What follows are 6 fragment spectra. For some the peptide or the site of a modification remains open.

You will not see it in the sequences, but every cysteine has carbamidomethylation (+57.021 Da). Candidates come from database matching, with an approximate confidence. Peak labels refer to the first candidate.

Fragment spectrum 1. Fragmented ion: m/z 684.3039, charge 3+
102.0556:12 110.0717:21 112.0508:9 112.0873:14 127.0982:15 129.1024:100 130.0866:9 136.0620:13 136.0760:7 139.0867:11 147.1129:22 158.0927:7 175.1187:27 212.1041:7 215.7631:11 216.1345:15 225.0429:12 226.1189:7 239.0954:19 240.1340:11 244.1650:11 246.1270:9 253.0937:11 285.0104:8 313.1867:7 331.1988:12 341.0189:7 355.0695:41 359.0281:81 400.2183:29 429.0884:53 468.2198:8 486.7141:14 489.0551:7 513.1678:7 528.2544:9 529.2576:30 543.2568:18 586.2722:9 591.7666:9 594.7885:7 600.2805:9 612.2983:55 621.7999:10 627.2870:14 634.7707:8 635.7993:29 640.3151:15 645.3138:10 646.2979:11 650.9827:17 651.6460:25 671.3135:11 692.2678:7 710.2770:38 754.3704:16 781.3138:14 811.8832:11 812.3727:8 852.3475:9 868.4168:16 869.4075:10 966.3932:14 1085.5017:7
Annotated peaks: 147.1129 [y1 +K] | 331.1988 [y3 +PS] | 710.2770 [y6 +PDS(ph)] | 781.3138 [y7 +A] | 852.3475 [y8 +A] | 966.3932 [y9 +N] | 216.1345 [b2 +SK] | 468.2198 [b4 +DH] | 486.7141 [b8++] | 1085.5017 [b9 +I] | 543.2568 [b9++] | 600.2805 [b10++ +N] | 635.7993 [b11++ +A] | 671.3135 [b12++ +A] | 129.1024 [y1-H2O] | 130.0866 [y1-NH3] | 313.1867 [y3-H2O] | 400.2183 [y4-H3PO4] | 612.2983 [y6-H3PO4] | 692.2678 [y6-H2O] | 754.3704 [y8-H3PO4] | 868.4168 [y9-H3PO4] | 591.7666 [b10-NH3++] | 627.2870 [b11-NH3++] | 651.6460 [parent-H3PO4+++] | 240.1340 [int AAP] | 253.0937 [int DH] | 102.0556 [immonium E] | 110.0717 [immonium H] | 869.4075 [y9-H3PO4 13C]
Shortlist:
1) SKDHSKECINAAPDS(ph)PSK [very strong]
Modifications: phosphorylation on S15 | Protein match: BRCA1-associated protein (BRAP, Q7Z569) | Species: Homo sapiens | Residues the ladder does not order: S1-K2, D3-H4, S5-C8, P13-S15, P16-S17

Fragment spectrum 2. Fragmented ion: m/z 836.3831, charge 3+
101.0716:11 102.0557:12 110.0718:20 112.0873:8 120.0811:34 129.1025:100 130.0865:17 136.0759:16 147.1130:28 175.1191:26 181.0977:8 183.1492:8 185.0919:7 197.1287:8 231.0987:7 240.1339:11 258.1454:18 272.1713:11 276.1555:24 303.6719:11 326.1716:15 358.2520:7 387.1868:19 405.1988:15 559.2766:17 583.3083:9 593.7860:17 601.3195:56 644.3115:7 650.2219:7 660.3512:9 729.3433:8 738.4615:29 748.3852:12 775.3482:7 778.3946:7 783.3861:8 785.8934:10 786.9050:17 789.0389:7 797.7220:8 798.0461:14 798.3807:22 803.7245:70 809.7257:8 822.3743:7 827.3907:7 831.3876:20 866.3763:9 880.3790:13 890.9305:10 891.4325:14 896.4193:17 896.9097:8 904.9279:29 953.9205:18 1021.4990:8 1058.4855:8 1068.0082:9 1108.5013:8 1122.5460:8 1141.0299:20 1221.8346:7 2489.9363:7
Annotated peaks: 147.1130 [y1 +K] | 276.1555 [y2 +E] | 405.1988 [y3 +E] | 601.3195 [y5 +PV] | 748.3852 [y6 +F] | 1021.4990 [y8 +CL] | 1122.5460 [y9 +T] | 559.2766 [b10++] | 880.3790 [b15++] | 953.9205 [b16++ +F] | 129.1025 [y1-H2O] | 130.0865 [y1-NH3] | 258.1454 [y2-H2O] | 387.1868 [y3-H2O] | 583.3083 [y5-H2O] | 1141.0299 [y20-H3PO4++] | 729.3433 [b7-H2O] | 593.7860 [b11-H3PO4++] | 644.3115 [b12-H3PO4++] | 831.3876 [b15-H3PO4++] | 904.9279 [b16-H3PO4++] | 803.7245 [parent-H3PO4+++] | 197.1287 [int PV] | 326.1716 [int PVE] | 102.0557 [immonium E] | 112.0873 [immonium R-NH3] | 120.0811 [immonium F]
Shortlist:
1) KGSCNLSRVDS(ph)TTCLFPVEEK [moderate]
2) KGSCNLS(ph)RVDSTTCLFPVEEK [very weak]
3) KGS(ph)CNLSRVDSTTCLFPVEEK [very weak]
Protein match: Glutamine--fructose-6-phosphate aminotransferase [isomerizing] 1 (GFPT1, Q06210) | Species: Homo sapiens

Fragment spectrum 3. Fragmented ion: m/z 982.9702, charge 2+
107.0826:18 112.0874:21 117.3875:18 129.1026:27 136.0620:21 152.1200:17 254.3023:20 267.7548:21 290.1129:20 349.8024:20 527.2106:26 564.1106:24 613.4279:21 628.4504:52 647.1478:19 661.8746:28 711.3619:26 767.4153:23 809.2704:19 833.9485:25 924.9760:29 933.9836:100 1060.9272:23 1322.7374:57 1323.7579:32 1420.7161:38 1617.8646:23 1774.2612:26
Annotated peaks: no ion series assigned
Shortlist: no reliable match

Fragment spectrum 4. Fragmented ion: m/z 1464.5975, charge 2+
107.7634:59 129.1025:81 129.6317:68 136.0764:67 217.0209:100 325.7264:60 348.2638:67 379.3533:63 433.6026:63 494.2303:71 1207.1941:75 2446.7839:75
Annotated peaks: no ion series assigned
Shortlist: none found

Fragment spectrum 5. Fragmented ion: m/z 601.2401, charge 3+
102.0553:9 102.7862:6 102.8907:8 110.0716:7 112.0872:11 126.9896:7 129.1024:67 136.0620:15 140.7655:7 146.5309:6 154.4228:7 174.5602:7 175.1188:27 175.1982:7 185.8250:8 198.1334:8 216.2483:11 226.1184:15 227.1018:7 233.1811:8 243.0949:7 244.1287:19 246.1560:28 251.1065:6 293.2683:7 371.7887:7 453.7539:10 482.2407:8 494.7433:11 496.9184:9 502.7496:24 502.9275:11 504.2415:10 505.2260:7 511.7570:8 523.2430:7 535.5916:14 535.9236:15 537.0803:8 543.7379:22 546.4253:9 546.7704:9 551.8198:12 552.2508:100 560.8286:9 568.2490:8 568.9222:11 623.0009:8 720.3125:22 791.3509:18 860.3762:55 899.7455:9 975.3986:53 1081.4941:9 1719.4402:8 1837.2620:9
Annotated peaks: no ion series assigned
Shortlist: unassigned

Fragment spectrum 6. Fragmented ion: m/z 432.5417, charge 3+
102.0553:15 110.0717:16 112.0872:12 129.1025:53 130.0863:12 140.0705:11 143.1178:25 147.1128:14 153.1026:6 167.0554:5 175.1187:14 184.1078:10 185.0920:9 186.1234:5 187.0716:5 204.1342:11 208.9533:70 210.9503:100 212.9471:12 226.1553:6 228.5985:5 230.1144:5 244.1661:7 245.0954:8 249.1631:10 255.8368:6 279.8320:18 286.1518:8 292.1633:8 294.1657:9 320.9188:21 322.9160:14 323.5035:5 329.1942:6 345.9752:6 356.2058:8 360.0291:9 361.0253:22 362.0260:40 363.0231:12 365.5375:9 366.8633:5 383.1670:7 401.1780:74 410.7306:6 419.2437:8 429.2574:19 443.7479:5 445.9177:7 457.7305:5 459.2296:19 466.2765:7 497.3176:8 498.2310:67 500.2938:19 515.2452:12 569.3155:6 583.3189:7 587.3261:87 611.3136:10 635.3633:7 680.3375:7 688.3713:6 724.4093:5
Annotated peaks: 147.1128 [y1 +K] | 286.1518 [b2 +RE] | 401.1780 [b3 +D] | 498.2310 [b4 +P] | 611.3136 [b5 +I] | 129.1025 [y1-H2O] | 130.0863 [y1-NH3] | 429.2574 [y4-H3PO4] | 500.2938 [y5-H3PO4] | 587.3261 [y6-H3PO4] | 294.1657 [y6-H3PO4++] | 383.1670 [b3-H2O] | 680.3375 [b6-H2O] | 583.3189 [a5] | 102.0553 [immonium E] | 112.0872 [immonium R-NH3]
Shortlist:
1) REDPISAGS(ph)RK [very strong]
Modifications: phosphorylation on S9 | Protein match: G protein-regulated inducer of neurite outgrowth 1 (GPRIN1, Q7Z2K8) | Species: Homo sapiens | Residues the ladder does not order: R1-E2, S6-R10

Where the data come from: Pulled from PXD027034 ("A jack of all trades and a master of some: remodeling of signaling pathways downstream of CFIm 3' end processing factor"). This sample is of Homo sapiens origin. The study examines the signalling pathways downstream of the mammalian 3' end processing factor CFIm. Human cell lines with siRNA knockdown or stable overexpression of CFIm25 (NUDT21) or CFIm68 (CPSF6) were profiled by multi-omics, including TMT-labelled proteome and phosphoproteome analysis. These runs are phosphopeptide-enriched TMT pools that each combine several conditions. Acquisition instrument: Q Exactive HF.